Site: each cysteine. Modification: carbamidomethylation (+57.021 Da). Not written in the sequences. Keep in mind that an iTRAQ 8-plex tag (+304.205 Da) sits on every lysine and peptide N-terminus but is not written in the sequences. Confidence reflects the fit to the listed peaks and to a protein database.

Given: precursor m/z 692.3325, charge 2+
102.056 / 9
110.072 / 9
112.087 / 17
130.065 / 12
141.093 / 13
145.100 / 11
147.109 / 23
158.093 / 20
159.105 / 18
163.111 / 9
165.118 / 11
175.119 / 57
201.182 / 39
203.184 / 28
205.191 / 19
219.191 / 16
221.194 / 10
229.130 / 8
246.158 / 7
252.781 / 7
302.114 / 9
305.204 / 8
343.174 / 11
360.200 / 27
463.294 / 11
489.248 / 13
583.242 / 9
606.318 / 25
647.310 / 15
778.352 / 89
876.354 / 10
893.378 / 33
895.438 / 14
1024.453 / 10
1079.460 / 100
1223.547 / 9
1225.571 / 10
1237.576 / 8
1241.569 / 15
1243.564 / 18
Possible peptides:
1) WDMSAENAR, 99%
Monoisotopic mass: 1382.6556 Da; Intensity explained: 46%; Cleavages seen: 7 of 8; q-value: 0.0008; Neutral mass: 1382.650 Da; Stretches of unproven order: S4-A5
Annotated peaks: 175.119 [y1], 246.158 [y2], 360.200 [y3], 489.248 [y4], 647.310 [y6], 778.352 [y7], 893.378 [y8], 606.318 [b2], 895.438 [b5], 158.093 [y1-NH3], 229.130 [y2-NH3], 343.174 [y3-NH3], 876.354 [y8-NH3], 463.294 [a1], 102.056 [E immonium], 112.087 [R-NH3 immonium]

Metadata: The material is from Capra hircus. The sample: strain: Anhui white goat; material: ovary; itraq mix: prepubertal and pubertal ovaries. Digest: trypsin. Source instrument: Q Exactive HF.